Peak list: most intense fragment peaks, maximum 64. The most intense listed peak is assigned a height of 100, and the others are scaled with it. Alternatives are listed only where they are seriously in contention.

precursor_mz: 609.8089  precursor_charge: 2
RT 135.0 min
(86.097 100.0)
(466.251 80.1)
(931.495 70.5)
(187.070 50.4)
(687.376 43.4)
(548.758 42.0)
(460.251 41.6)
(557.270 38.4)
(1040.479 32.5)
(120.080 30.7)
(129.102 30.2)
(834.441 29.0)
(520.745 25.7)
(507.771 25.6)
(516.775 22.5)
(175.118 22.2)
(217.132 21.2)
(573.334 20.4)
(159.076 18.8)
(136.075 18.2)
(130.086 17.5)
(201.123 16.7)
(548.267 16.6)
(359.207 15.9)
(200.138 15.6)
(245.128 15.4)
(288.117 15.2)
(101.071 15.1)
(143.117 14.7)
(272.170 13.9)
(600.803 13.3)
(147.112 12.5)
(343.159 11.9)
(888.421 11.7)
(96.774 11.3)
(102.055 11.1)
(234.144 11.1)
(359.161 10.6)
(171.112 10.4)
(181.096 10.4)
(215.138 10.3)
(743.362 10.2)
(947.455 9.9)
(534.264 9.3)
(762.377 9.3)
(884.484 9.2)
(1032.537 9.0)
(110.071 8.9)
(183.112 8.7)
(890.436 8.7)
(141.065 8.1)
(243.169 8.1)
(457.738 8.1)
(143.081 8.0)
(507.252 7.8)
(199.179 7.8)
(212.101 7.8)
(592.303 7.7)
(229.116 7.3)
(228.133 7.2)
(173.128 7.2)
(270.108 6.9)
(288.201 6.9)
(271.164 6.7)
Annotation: 175.118 [y1 +R], 272.170 [y2 +P], 359.207 [y3 +S], 460.251 [y4 +T], 573.334 [y5 +L], 687.376 [y6 +N], 834.441 [y7 +F], 931.495 [y8 +P], 466.251 [y8²⁺], 1032.537 [y9 +T], 516.775 [y9²⁺], 187.070 [b2 +GE], 288.117 [b3 +T], 457.738 [y8-NH3²⁺], 507.771 [y9-H2O²⁺], 270.108 [b3-H2O], 159.076 [a2], 600.803 [prec-H2O²⁺], 200.138 [internal NL-CO], 215.138 [internal LT], 217.132 [internal PF-CO], 228.133 [internal NL], 245.128 [internal PF], 86.097 [imm. L/I], 102.055 [imm. E], 120.080 [imm. F]
Match: GETPFNLTSPR (0.99)
Modifications: none; Calculated monoisotopic mass: 1217.6041 Da; Share of listed intensity explained: 58%; Bond coverage: 9 of 10; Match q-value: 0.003; Observed mass: 1217.603 Da; Order not shown by the fragments: G1-E2

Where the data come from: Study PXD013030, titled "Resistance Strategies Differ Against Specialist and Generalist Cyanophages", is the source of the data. Sample conditions: organism: Synechococcus; treatment: cyanophage infection. Enzyme used for proteolysis: trypsin. Data were collected with HCD fragmentation on Q Exactive.